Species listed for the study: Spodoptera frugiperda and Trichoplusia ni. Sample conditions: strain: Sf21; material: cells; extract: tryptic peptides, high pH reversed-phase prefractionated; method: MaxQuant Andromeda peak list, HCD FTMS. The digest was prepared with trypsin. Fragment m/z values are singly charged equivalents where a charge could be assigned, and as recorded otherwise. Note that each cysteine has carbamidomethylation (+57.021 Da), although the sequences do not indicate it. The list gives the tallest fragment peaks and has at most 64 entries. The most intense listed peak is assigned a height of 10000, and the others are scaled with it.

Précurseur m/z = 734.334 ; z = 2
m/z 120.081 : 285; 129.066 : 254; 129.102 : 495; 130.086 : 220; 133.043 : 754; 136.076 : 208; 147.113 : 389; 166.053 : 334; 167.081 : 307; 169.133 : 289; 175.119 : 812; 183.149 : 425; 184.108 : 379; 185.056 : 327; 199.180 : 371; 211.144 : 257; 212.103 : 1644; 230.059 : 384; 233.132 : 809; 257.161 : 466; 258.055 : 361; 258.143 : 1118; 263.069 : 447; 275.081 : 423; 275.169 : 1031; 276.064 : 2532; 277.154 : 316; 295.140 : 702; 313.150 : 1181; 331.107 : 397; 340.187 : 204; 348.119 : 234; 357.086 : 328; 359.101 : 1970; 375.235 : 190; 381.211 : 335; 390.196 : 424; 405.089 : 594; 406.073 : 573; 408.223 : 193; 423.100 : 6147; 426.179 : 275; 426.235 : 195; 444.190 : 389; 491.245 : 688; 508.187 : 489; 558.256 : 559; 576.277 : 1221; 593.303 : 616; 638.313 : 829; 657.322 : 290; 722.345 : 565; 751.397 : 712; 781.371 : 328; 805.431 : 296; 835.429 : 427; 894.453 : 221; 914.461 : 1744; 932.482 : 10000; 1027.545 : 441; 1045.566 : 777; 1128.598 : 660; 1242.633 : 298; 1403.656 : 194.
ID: CDM(ox)IPIEW(diox)VTR, probability 0.90
Mods: oxidation on M3 and dioxidation on W8; Chemical formula: C62H98N16O21S2; Matched intensity: 59%; Bond coverage: 8 of 10; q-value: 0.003
Interpreted peaks:
932.482,y7
423.100,b3
276.064,b2
359.101,b3-CH4SO
576.277,y4-NH3
175.119,y1
1045.566,y8
133.043,a1
1128.598,y9-CH4SO
593.303,y4
405.089,b3-H2O
722.345,y5
558.256,internal-PIEW(diox)
263.069,internal-DM(ox)
835.429,y6
183.149,internal-IP-CO
258.055,b2-H2O
657.322,internal-PIEW(diox)V
211.144,internal-IP
348.119,internal-EW(diox)
340.187,internal-PIE
375.235,y3